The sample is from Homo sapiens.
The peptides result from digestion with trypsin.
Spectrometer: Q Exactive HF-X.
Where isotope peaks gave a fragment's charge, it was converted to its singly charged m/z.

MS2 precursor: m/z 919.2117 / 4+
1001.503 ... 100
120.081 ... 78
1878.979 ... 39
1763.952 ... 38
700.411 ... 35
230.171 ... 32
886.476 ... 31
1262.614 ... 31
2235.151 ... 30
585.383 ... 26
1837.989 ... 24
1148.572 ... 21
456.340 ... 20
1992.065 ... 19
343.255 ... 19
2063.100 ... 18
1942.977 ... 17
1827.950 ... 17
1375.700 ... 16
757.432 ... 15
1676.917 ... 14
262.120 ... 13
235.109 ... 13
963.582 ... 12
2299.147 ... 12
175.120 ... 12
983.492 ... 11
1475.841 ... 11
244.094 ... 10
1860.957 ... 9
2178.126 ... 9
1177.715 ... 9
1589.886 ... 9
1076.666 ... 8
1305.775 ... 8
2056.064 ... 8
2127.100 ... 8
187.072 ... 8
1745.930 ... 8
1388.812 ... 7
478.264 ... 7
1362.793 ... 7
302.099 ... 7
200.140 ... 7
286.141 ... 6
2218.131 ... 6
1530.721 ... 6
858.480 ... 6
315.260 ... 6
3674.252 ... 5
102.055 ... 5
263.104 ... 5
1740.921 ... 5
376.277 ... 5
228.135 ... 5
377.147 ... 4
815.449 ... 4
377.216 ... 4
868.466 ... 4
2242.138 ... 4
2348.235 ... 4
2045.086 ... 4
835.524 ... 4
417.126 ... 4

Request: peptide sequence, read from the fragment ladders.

The neutral mass is 3672.818 Da for the 4+ precursor at m/z 919.2117.

The y ladder begins at 19.018 (water plus a proton) and is read from the C-terminus:
y1 175.120: +156.102 = R
y3 377.216: +202.096 = maybe A + M, or T + T; order not shown
y4 478.264: +101.048 = T
y5 835.524: +357.260 = K(+229.16)
y6 963.582: +128.058 = Q
y7 1076.666: +113.084 = L/I
y8 1177.715: +101.049 = T
y9 1305.775: +128.060 = Q
y? 1740.921: +435.146 = a gap that this step does not resolve
y? 1827.950: +87.029 = S
y? 1942.977: +115.027 = D
y? 2056.064: +113.087 = L/I
y? 2127.100: +71.036 = A
y? 2242.138: +115.038 = D
y? 2299.147: +57.009 = G
Difference between MH+ and the last y ion: 1374.68 = a gap that this step does not resolve

b fragments, read from the N-terminus, starting with one proton (1.007):
b1 343.255: +342.248 = L/I with the terminal +229.16
b2 456.340: +113.085 = L/I
b3 585.383: +129.043 = E
b4 700.411: +115.028 = D
b5 757.432: +57.021 = G
b6 886.476: +129.044 = E
b7 1001.503: +115.027 = D
b8 1148.572: +147.069 = F
b9 1262.614: +114.042 = N
b10 1375.700: +113.086 = L/I

That gives [+229.1629]-LLEDGEDFNLGDALDS{435.146}QTLQK[+229.1629]T{202.096}R; these steps do not settle the rest. Any L could be I.

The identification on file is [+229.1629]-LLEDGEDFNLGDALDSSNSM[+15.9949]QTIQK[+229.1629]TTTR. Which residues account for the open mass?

435.146: SNSM[+15.9949], 435.142 by calculation
202.096: TT, 202.095 by calculation
Peptide mass: 3672.819 Da (calculated).

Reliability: 0.99
Fragment annotation: E immonium 102.055; F immonium 120.081; y1 175.120; int. GE 187.072; int. NL-CO 200.140; int. NL 228.135; cleaved tag 230.171; int. DF-CO 235.109; int. GDA 244.094; int. FN 262.120; int. DF 263.104; int. LGD 286.141; int. EDG 302.099; a1 315.260; b1 343.255; int. DFN 377.147; y3 377.216; int. DGED 417.126; b2 456.340; y4 478.264; b3 585.383; b4 700.411; b5 757.432; y5 835.524; a6 858.480; b6-H2O 868.466; b6 886.476; y6 963.582; b7-H2O 983.492; b7 1001.503; y7 1076.666; b8 1148.572; y8 1177.715; b9 1262.614; y9 1305.775; b10 1375.700; y10-CH4SO 1388.812; y11-CH4SO 1475.841; b12-NH3 1530.721; y12-CH4SO 1589.886; y13-CH4SO 1676.917; y13 1740.921; y14-CH4SO 1763.952; y14 1827.950; y15-CH4SO 1878.979; y15 1942.977; y16-CH4SO 1992.065; y16 2056.064; y17-CH4SO 2063.100; y17 2127.100; y18-CH4SO 2178.126; y19-CH4SO 2235.151; y18 2242.138; y19 2299.147; y20-CH4SO 2348.235